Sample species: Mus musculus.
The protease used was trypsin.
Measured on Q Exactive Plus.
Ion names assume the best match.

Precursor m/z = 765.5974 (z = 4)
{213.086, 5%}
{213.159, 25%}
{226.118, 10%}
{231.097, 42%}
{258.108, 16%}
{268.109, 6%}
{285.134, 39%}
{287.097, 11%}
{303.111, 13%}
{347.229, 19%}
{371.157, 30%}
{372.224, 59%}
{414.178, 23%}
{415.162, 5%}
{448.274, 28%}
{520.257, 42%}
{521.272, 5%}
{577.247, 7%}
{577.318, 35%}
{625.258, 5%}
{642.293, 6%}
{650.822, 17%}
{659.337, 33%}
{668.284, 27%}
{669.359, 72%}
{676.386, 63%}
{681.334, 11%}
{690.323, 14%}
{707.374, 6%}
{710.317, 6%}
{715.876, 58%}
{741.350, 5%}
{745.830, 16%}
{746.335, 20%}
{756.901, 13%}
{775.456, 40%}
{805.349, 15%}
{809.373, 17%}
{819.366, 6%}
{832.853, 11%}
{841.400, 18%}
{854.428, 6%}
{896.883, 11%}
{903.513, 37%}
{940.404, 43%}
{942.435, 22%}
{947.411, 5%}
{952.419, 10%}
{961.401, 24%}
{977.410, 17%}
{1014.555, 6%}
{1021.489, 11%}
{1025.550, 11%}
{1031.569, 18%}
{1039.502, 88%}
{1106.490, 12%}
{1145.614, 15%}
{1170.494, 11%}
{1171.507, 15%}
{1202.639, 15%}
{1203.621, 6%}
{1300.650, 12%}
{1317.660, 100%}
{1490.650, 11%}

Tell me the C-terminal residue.
Residue: lysine (K).

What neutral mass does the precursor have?
That works out to 3058.360 Da: (m/z − 1.00728) × 4.

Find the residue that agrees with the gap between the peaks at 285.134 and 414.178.
Observed difference: 129.044. Matching residue: glutamate (E). Residue mass: 129.043.

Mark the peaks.
| m/z | ion |
|---|---|
| 1039.50 | y11 |
| 669.36 | y7 |
| 372.22 | y4 |
| 520.26 | y11++ |
| 285.13 | b2 |
| 371.16 | internal PTGD |
| 961.40 | b16++ |
| 414.18 | b3 |
| 746.34 | b13++ isotope |
| 841.40 | y9 |
| 977.41 | b8 |
| 745.83 | b13++ |
| 258.11 | internal EGA |
| 805.35 | b6 |
| 690.32 | b5 |
| 303.11 | internal GAC[+71.0371] |
| 1490.65 | b13 |
| 1021.49 | y11-H2O |
| 896.88 | b15++ |
| 832.85 | b14++ |
| 226.12 | internal PGA |
| 577.25 | b4 |
| 710.32 | b12++ |

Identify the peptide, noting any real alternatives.
FHEYLDGDKQEGAC[+71.0371]QEVPTGDPAEPGAK
Est. probability: 0.90

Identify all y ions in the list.
y4, y7, y9 and y11.

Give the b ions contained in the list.
b2, b3, b4, b5, b6, b8, b12, b13, b14, b15 and b16.

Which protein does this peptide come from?
tRNA-dihydrouridine(47) synthase [NAD(P)(+)]-like (Dus3l, Q91XI1), residues 37 to 64.

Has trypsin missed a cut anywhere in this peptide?
The peptide has 1, after K9.